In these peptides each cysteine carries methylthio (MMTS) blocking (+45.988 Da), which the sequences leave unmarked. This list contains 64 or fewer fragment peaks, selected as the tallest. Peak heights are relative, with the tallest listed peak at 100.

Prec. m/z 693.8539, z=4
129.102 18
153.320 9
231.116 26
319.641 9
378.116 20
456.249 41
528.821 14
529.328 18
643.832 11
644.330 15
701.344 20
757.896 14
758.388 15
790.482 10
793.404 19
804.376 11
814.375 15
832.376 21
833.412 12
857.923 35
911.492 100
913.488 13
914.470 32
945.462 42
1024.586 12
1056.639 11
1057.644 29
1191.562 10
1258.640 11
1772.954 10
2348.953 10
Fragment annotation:
y8	911.492
y8^2	456.249
y9	1024.586
y11^2	643.832
y12^2	701.344
y13^2	757.896
y14^2	793.404
y15^2	857.923
y16^2	914.470
b9	832.376
b10	945.462
y1-H2O	129.102
b9-H2O	814.375
LDC internal	378.116
y11^2 isotope	644.330
Peptide candidates:
  KDGNASGTTLLEALDCILPPTRPTDK - highly likely
PTMs: only the fixed ones | Formula: C117H198N32O41S2 | Calculated mass: 2771.3834 Da | Bonds covered: 9 of 25 | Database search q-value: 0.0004 | Neutral mass: 2771.386 Da | Order not shown by the fragments: K1-T9, C16-I17, P19-K26

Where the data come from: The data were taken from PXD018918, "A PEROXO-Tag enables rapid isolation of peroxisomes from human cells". Sample source (organism): Homo sapiens. Sample conditions: strain: HEK293T; material: whole-cell lysate; extract: none (whole-cell digest); pool: Control-PEROXO and HA-PEROXO cells combined, high pH fractionated. Proteolytic enzyme: trypsin. Analysis was carried out on Q Exactive HF-X.